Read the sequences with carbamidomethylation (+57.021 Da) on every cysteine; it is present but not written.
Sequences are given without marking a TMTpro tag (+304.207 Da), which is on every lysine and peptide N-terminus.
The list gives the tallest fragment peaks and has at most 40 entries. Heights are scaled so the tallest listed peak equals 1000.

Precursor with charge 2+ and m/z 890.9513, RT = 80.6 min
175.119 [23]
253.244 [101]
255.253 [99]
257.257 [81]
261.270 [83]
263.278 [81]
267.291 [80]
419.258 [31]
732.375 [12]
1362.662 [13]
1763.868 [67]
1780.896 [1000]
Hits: {"NPQNQYPSELMR": "90%"}
Elemental formula: C70[13C]7H122N20[15N]2O24S | Error: -1.0 ppm | Intensity explained: 65% | Backbone bonds with an ion: 4 of 11 | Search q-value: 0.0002 | Source protein: DNA replication licensing factor MCM7 (Mcm7, A0A8C2MVH8) | Taxon: Cricetulus griseus | Precursor neutral mass: 1779.888 Da | Order not shown by the fragments: P2-Y6, P7-E9, L10-M11
Peak assignments: 175.12 y1; 732.38 y6; 419.26 b1; 1362.66 b9; 1780.90 prec

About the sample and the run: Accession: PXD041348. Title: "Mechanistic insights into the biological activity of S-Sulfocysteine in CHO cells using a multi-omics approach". Species sampled: Cricetulus griseus. The study examines how S-sulfocysteine, a cysteine derivative used in feeds, is taken up and metabolized by antibody-producing CHO-K1 GS cells during a fed-batch process. Cells fed cysteine or S-sulfocysteine were sampled over culture days for metabolomics and TMT-based proteomics. These runs are high-pH fractions of one TMT-multiplexed day-10 proteome sample. Sample conditions: run type: fraction series; strain: CHO-K1 GS; material: cells; extract: tryptic peptides, high pH reversed-phase fraction; fraction: fraction 2. Digestion enzyme: trypsin. Mass spectrometer: timsTOF Pro.